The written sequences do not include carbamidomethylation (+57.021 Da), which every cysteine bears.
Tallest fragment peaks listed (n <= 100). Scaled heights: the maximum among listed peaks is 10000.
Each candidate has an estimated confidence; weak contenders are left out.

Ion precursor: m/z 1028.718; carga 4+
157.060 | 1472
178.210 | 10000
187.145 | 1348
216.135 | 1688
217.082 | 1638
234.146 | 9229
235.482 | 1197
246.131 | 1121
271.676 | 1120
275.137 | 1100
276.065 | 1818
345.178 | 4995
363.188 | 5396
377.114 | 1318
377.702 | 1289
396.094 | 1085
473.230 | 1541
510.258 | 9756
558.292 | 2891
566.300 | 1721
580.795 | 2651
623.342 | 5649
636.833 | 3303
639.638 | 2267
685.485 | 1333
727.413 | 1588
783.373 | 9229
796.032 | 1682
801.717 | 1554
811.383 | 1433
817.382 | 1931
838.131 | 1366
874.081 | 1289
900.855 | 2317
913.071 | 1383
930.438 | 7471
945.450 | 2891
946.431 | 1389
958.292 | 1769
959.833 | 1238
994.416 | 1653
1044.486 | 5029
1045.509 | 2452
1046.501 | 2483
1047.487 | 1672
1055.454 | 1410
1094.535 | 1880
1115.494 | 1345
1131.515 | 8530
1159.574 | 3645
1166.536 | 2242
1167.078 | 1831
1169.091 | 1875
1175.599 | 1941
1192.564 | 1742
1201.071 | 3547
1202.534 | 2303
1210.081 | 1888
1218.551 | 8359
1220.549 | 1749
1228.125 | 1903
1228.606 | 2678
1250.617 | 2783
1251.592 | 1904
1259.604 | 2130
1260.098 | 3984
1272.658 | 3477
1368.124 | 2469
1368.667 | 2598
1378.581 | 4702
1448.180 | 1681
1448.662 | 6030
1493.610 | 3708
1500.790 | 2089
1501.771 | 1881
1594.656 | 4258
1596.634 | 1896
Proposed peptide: KDKADCVQTLLLDQQHM[Oxidation]FGSSVTDCSSNFCLFESK
Confidence: confident, 99%
Modifications: oxidation on M17; Theoretical neutral mass: 4110.8431 Da; Bonds covered: 21 of 34; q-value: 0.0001; From protein: Serotransferrin (TF, A0A5K1UJL3); Order not shown by the fragments: K1-D5, C6-V7, L12-D13, Q14-F18, G19-S21, S34-K35
Marked peaks: a2 = 216.135, int(TD) = 217.082, y2 = 234.146, int(DC) = 276.065, y3-H2O = 345.178, y3 = 363.188, int(TDC) = 377.114, b8^2 = 473.230, y4 = 510.258, b5 = 558.292, y5 = 623.342, b11^2 = 636.833, y6 = 783.373, b7 = 817.382, y7 = 930.438, b8 = 945.450, y8 = 1044.486, b9 = 1046.501, b18^2 = 1094.535, y9 = 1131.515, b10 = 1159.574, b21-H2O^2 = 1201.071, b21^2 = 1210.081, y10 = 1218.551, b22-H2O^2 = 1250.617, b22^2 = 1259.604, b22^2 13C = 1260.098, b11 = 1272.658, y11 = 1378.581, y12 = 1493.610, b13 = 1500.790, y13 = 1594.656

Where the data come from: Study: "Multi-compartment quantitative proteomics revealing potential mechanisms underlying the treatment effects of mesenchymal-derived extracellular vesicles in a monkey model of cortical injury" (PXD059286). The sample was taken from Macaca mulatta. High Select depletion of abundant plasma proteins, detergent-cocktail extraction, precipitation and on-pellet trypsin digestion (SEPOD); nano-LC on 65 cm CSH C18 column, 180 min gradient, Orbitrap Fusion Lumos DDA, 240k MS1, HCD MS2 in Orbitrap. The sample: material: depleted plasma; health: cortical injury of primary motor cortex; time: 14 days after injury (before second infusion). The sample was digested using trypsin. Instrument: Orbitrap Fusion Lumos (fragmentation by HCD).